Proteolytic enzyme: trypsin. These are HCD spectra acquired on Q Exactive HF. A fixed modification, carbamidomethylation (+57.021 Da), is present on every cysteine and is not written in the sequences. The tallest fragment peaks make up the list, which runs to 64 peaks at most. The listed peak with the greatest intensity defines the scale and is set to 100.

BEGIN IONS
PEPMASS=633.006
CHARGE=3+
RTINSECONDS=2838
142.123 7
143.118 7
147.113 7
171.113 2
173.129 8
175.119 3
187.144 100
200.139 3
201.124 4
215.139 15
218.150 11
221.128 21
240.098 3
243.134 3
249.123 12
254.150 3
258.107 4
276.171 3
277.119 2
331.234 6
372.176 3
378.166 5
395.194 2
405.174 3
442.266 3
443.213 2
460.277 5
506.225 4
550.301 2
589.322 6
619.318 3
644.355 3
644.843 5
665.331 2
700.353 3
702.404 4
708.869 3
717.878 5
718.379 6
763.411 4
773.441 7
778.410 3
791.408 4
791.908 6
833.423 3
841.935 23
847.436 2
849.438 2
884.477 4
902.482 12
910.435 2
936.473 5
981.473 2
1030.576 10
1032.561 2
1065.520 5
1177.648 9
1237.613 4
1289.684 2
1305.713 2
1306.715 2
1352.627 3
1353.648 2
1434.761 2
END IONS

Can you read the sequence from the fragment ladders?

The precursor has m/z 633.006 and charge 3+, which gives a neutral mass of 1895.996 Da.

Series: y; read from: C-terminus; start: water plus a proton (19.018):
y1 147.113: +128.095 = K
y2 218.150: +71.037 = A
y3 331.234: +113.084 = L/I
y4 460.277: +129.043 = E
y5 589.322: +129.045 = E
y6 702.404: +113.082 = L/I
y7 773.441: +71.037 = A
y8 902.482: +129.041 = E
y9 1030.576: +128.094 = K
y10 1177.648: +147.072 = F
y11 1305.713: +128.065 = Q
y12 1434.761: +129.048 = E
The last y ion falls 462.24 short of MH+, which corresponds to residues not identified by this step

These steps get as far as <462.24>EQFKEALEELAK, leaving the gaps open. Each L may be isoleucine.

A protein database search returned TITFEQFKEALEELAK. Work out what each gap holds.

462.24 Da is TITF, whose residues add up to 462.248.
Whole peptide: calculated 1895.988 Da, measured 1895.996.

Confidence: 99%
What each peak is: y(1) = 147.113 | y(2) = 218.150 | y(3) = 331.234 | y(4) = 460.277 | y(5) = 589.322 | y(6) = 702.404 | y(7) = 773.441 | y(8) = 902.482 | y(9) = 1030.576 | y(10) = 1177.648 | y(11) = 1305.713 | y(12) = 1434.761 | y(12)(2+) = 717.878 | y(13)(2+) = 791.408 | y(14)(2+) = 841.935 | b(2) = 215.139 | y(2)-H2O = 200.139 | y(2)-NH3 = 201.124 | y(4)-H2O = 442.266 | y(8)-H2O = 884.477 | y(11)-H2O(2+) = 644.355 | y(11)-NH3(2+) = 644.843 | y(12)-H2O(2+) = 708.869 | y(14)-NH3(2+) = 833.423 | a(2) = 187.144 | internal TF-CO = 221.128 | internal EQ-H2O = 240.098 | internal LE = 243.134 | internal TF = 249.123 | internal EQ = 258.107 | internal FK = 276.171 | internal FE = 277.119 | internal LEE = 372.176 | internal TFE = 378.166 | internal FEQ = 405.174 | internal EALE = 443.213 | internal TFEQ = 506.225 | y(12)(2+) iso1 = 718.379 | y(13)(2+) iso1 = 791.908 | y(11) iso1 = 1306.715
Looks chimeric with: SIESALDDLFR/2 at m/z 633.32, with y(1) = 175.119 | y(4) = 550.301 | y(6) = 778.410 | y(8) = 936.473 | y(9) = 1065.520